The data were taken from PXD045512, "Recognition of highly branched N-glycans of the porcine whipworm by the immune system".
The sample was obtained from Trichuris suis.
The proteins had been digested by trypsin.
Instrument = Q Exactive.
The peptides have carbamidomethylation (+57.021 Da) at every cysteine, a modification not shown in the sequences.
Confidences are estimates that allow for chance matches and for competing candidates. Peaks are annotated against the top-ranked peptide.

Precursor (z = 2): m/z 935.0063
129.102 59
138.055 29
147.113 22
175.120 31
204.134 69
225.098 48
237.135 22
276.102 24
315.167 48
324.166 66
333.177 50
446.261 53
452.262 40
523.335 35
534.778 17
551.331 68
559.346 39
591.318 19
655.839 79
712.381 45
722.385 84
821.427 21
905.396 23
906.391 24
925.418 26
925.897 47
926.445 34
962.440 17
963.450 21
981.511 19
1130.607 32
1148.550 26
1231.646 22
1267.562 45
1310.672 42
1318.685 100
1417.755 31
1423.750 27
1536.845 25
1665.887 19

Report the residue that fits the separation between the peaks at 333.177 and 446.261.
The gap equals 113.084 and corresponds to leucine or isoleucine (L/I), which has a residue mass of 113.084.

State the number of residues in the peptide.
A total of 19 residues.

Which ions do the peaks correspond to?
1318.685 [y14]; 722.385 [b7-NH3]; 655.839 [b14++]; 204.134 [y2]; 551.331 [b5]; 324.166 [int VSH]; 129.102 [y1-H2O]; 446.261 [y4]; 333.177 [y3]; 225.098 [int SH]; 315.167 [y3-H2O]; 712.381 [b15++]; 1310.672 [b14]; 452.262 [b4]; 559.346 [y5]; 523.335 [a5]; 1130.607 [y12]; 1417.755 [y15]; 1423.750 [b15]; 1536.845 [b16]; 147.113 [y1]; 237.135 [int HV]; 1231.646 [y13]; 821.427 [y17++]; 1665.887 [b17]; 591.318 [b13++]; 981.511 [b11]; 534.778 [b12++]

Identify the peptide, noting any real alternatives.
KVSHVSTGGGASLELLEGK, 0.99

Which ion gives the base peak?
The peak at m/z 1318.685 comes from y14, that is, the last 14 residues (STGGGASLELLEGK), charge 1+.

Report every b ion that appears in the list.
b4, b5, b11, b12, b13, b14, b15, b16 and b17.